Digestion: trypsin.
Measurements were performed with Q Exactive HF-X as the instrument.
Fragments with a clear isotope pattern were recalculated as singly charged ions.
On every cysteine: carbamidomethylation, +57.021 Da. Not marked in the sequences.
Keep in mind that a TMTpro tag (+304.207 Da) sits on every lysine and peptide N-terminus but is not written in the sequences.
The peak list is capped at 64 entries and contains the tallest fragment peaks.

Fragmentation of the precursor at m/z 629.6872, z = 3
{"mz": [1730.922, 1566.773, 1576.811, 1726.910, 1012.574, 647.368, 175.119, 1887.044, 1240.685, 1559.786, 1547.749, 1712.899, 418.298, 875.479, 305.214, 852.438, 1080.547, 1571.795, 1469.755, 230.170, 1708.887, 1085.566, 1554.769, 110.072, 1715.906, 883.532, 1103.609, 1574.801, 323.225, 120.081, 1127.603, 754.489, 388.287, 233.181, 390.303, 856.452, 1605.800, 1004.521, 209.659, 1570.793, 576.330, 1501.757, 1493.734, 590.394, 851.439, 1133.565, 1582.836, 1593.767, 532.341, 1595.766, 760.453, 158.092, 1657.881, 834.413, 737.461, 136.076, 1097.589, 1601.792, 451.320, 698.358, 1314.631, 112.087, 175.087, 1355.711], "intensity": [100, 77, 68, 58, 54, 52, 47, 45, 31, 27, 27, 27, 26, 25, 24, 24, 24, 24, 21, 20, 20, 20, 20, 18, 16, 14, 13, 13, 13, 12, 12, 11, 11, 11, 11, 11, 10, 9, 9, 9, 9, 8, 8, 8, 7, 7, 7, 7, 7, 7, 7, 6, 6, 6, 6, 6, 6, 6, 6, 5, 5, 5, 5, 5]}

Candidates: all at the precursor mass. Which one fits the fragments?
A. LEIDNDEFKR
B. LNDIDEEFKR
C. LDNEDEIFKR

B; LNDIDEEFKR. Matched b and y ions: 7 for A, 15 for B and 7 for C.

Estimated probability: 99%
Ion assignments: 1012.574 (y5), 647.368 (b3), 175.119 (y1), 1887.044 (precursor), 1240.685 (y7), 418.298 (b1), 875.479 (b5), 305.214 (whole tag), 1469.755 (y9), 883.532 (y4), 120.081 (immonium F), 1127.603 (y6), 754.489 (y3), 390.303 (a1), 1004.521 (b6), 590.394 (y2-NH3), 1133.565 (b7), 532.341 (b2), 760.453 (b4), 158.092 (y1-NH3), 737.461 (y3-NH3), 112.087 (immonium R-NH3), 1355.711 (y8)